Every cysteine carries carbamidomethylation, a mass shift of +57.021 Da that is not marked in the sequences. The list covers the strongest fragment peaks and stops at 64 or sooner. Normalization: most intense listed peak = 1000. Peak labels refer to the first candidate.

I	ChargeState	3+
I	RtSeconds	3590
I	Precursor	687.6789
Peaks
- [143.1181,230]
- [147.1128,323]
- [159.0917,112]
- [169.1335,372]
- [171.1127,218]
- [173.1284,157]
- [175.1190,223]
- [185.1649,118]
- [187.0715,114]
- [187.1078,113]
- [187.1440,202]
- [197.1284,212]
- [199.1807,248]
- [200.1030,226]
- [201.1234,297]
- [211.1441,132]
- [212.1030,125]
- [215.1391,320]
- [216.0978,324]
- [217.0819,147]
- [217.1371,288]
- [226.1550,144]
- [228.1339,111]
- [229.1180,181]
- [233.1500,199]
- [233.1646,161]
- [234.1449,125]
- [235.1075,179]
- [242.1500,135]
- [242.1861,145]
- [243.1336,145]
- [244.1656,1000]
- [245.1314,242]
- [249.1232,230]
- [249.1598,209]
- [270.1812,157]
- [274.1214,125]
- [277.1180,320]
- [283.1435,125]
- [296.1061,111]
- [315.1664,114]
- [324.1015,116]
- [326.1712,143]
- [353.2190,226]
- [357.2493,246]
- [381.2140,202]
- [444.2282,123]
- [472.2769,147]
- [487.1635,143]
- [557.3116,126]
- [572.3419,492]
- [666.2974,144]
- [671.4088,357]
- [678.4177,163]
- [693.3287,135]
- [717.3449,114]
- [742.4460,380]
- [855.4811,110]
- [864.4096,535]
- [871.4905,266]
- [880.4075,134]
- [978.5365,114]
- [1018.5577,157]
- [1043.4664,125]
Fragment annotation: y1 +K 147.11; y2 +P 244.17; y3 +L 357.25; y5 +SQ 572.34; y6 +V 671.41; y7 +A 742.45; y8 +E 871.49; y9 +F 1018.56; b2 +LM 245.13; b4 +AQ 444.23; b5 +I 557.31; b6 +C 717.34; b7 +Y 880.41; b8 +Y 1043.47; y2-H2O 226.16; a2 217.14; VSQ internal 315.17; CYY internal 487.16
Peptide: LMAQICYYFEAVSQLPK, 0.99
PTMs: only the fixed ones
Theoretical neutral mass: 2060.0111 Da
Precursor mass error: +1.8 ppm
Explained intensity: 36%
Cleavages seen: 13 of 16
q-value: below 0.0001
Taxon: Aliivibrio salmonicida
Residues the ladder does not order: L1-M2, A3-Q4, S13-Q14

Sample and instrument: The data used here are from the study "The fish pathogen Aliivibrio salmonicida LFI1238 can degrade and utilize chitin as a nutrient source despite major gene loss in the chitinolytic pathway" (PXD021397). Sample organism: Aliivibrio salmonicida LFI1238. Recorded for this sample: strain: LFI1238; medium: minimal medium with 1% beta-chitin as sole carbon source; time: mid-exponential phase. Protease for the digest: trypsin. Note that the data were acquired on Q Exactive with HCD fragmentation.